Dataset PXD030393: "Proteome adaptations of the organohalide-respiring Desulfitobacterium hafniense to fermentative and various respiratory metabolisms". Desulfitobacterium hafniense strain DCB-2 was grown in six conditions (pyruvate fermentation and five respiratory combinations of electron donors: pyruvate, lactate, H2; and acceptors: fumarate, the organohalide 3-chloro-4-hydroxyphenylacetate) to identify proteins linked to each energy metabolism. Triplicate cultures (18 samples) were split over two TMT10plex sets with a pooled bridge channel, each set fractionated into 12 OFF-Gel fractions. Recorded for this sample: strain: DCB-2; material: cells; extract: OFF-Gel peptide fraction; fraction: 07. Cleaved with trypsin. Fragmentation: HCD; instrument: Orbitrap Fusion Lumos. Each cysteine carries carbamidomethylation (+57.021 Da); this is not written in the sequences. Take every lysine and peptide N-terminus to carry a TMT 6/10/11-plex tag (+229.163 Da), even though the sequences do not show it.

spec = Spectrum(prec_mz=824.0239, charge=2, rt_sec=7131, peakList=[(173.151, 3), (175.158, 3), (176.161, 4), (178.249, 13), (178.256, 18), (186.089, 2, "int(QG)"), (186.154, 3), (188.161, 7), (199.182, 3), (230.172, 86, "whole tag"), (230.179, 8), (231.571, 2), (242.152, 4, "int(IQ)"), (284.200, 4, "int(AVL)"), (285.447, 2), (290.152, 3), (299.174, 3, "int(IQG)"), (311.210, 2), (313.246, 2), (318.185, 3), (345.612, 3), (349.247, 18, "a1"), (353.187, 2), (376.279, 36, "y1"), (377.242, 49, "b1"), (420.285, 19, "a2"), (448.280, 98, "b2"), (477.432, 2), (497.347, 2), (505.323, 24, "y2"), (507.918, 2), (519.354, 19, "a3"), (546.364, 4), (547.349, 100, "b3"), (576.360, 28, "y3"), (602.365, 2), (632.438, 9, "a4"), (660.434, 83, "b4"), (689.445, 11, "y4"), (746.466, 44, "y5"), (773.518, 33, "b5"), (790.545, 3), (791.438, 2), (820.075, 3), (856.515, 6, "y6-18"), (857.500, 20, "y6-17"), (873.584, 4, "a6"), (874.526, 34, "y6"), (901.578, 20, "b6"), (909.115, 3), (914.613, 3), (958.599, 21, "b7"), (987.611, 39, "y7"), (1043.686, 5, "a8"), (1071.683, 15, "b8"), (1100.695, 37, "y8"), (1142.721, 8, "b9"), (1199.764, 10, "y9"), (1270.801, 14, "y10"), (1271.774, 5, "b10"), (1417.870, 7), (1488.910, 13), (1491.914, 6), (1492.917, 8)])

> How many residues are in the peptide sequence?
11 residues.

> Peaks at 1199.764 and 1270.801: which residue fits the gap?
Observed difference: 71.037. Matching residue: alanine (A). Residue mass: 71.037.

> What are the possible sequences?
FAVLIQGLAEK, probability 99%

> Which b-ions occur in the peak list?
b1, b2, b3, b4, b5, b6, b7, b8, b9 and b10.